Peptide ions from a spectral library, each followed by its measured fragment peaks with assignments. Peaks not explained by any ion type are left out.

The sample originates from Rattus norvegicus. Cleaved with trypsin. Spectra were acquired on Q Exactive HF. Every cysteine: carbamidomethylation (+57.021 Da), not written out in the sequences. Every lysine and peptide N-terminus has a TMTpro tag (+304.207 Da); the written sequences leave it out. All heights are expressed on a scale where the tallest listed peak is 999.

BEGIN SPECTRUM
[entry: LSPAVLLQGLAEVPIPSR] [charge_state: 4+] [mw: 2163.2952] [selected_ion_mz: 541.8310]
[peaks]
175.119 = 138 "y(1)"
305.215 = 100 "cleaved tag"
342.177 = 244 "y(3)-NH3"
359.204 = 822 "y(3)"
418.299 = 197 "b(1)"
472.288 = 102 "y(4)"
487.320 = 143 "b(2)-H2O"
505.331 = 444 "b(2)"
569.340 = 784 "y(5)"
645.425 = 87 "a(4)"
668.410 = 50 "y(6)"
673.421 = 999 "b(4)"
744.495 = 106 "a(5)"
772.489 = 395 "b(5)"
885.572 = 161 "b(6)"
END SPECTRUM
Match confidence: secure

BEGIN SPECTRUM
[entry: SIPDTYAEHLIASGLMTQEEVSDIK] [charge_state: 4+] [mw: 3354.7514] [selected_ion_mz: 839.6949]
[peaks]
110.071 = 152 "immonium H"
136.076 = 62 "immonium Y"
230.113 = 115 "internal TQ"
241.082 = 68 "internal EE-H2O"
258.108 = 65 "internal QE"
259.092 = 62 "internal EE"
305.214 = 59 "cleaved tag"
359.155 = 80 "internal TQE"
369.140 = 30 "internal QEE-H2O"
387.151 = 39 "internal QEE"
392.246 = 34 "b(1)"
451.320 = 671 "y(1)"
488.199 = 29 "internal TQEE"
505.331 = 96 "b(2)"
564.404 = 355 "y(2)"
679.431 = 243 "y(3)"
717.416 = 47 "b(4)"
748.453 = 51 "y(4)-H2O"
766.463 = 655 "y(4)"
818.457 = 61 "b(5)"
865.531 = 172 "y(5)"
981.521 = 62 "b(6)"
994.577 = 72 "y(6)"
1052.557 = 69 "b(7)"
1123.616 = 42 "y(7)"
1181.601 = 302 "b(8)"
1290.666 = 101 "a(9)"
1318.660 = 624 "b(9)"
1431.744 = 659 "b(10)"
1516.834 = 60 "a(11)"
1544.827 = 684 "b(11)"
1615.865 = 541 "b(12)"
1684.886 = 180 "b(13)-H2O"
1702.897 = 142 "b(13)"
1741.907 = 615 "b(14)-H2O"
1759.918 = 596 "b(14)"
1845.007 = 297 "a(15)"
1854.990 = 46 "b(15)-H2O"
1873.002 = 999 "b(15)"
1976.049 = 42 "a(16)"
2004.044 = 363 "b(16)"
2087.081 = 281 "b(17)-H2O"
2105.099 = 294 "b(17)"
2215.136 = 47 "b(18)-H2O"
2233.149 = 77 "b(18)"
2344.180 = 43 "b(19)-H2O"
2362.191 = 95 "b(19)"
2491.233 = 75 "b(20)"
END SPECTRUM
Match confidence: secure

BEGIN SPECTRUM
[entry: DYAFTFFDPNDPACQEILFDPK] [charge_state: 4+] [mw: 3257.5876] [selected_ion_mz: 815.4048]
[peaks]
120.081 = 619 "immonium F"
136.076 = 80 "immonium Y"
212.103 = 23 "internal PN"
221.128 = 39 "internal FT-CO"
231.113 = 40 "internal FT-H2O"
249.123 = 25 "internal FT"
258.108 = 33 "internal QE"
289.096 = 31 "internal CQ"
305.214 = 26 "cleaved tag"
327.130 = 88 "internal DPN"
329.127 = 34 "internal PAC"
376.187 = 23 "internal LFD"
410.171 = 34 "internal FFD"
418.139 = 40 "internal CQE"
420.241 = 71 "b(1)"
442.157 = 30 "internal DPND"
451.320 = 147 "y(1)"
457.186 = 43 "internal PACQ"
495.220 = 38 "internal PNDPA"
548.372 = 999 "y(2)"
583.304 = 93 "b(2)"
586.228 = 88 "internal PACQE"
626.347 = 23 "a(3)"
654.342 = 327 "b(3)"
655.250 = 29 "internal PNDPAC"
663.400 = 168 "y(3)"
699.312 = 52 "internal PACQEI"
773.415 = 45 "a(4)"
801.410 = 289 "b(4)"
810.468 = 148 "y(4)"
874.464 = 27 "a(5)"
884.447 = 378 "b(5)-H2O"
902.458 = 285 "b(5)"
923.552 = 95 "y(5)"
1021.530 = 26 "a(6)"
1031.515 = 84 "b(6)-H2O"
1036.638 = 25 "y(6)"
1049.525 = 118 "b(6)"
1196.594 = 62 "b(7)"
1293.611 = 34 "b(8)-H2O"
1311.622 = 208 "b(8)"
1637.742 = 26 "b(11)"
END SPECTRUM
Match confidence: secure